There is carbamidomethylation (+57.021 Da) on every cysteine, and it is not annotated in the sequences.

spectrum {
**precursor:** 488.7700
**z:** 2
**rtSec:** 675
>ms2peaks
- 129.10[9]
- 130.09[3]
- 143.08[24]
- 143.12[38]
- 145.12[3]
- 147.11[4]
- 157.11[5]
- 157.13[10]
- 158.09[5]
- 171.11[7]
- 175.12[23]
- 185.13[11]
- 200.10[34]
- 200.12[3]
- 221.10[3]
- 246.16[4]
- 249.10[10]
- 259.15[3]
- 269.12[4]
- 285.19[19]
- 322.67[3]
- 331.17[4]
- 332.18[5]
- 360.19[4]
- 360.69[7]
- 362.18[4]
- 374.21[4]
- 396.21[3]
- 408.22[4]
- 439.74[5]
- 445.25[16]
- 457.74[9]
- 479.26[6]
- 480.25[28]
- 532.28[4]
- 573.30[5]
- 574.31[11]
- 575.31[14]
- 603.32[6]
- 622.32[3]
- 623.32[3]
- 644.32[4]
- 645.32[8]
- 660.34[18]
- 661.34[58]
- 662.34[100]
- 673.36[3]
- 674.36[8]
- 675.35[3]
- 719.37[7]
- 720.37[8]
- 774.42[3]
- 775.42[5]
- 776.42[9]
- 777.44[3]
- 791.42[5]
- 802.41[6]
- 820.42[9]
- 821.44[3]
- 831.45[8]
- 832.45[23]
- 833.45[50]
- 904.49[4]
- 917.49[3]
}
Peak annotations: [(175.12, "y1 +R"), (374.21, "y3 +AQ"), (445.25, "y4 +A"), (673.36, "y6 +VE"), (820.42, "y7 +F"), (532.28, "b4"), (603.32, "b5 +A"), (674.36, "b6 +A"), (802.41, "b7 +Q"), (157.11, "y1-H2O"), (158.09, "y1-NH3"), (774.42, "a7"), (480.25, "parent-NH3²⁺")]
Possible sequences:
1. RFVEAAQR, probability 99%
PTMs: none | Chemical formula: C42H69N15O12 | Share of listed intensity explained: 17% | From protein: COP9 signalosome complex subunit 4 (csn-4, Q9N359) | Location: 213-220 | Observed mass: 975.525 Da | Order not fixed by the main ion series: V3-E4

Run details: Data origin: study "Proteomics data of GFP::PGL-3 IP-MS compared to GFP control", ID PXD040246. This one is from Caenorhabditis elegans. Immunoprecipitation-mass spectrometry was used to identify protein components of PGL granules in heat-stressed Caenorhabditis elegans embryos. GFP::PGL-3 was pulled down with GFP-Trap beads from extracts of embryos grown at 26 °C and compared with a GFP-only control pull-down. The sample: material: embryos; treatment: heat stress (26 °C); extract: GFP-Trap immunoprecipitation. Protease for the digest: trypsin. The instrument in this experiment was Orbitrap Exploris 480; ions were fragmented by HCD.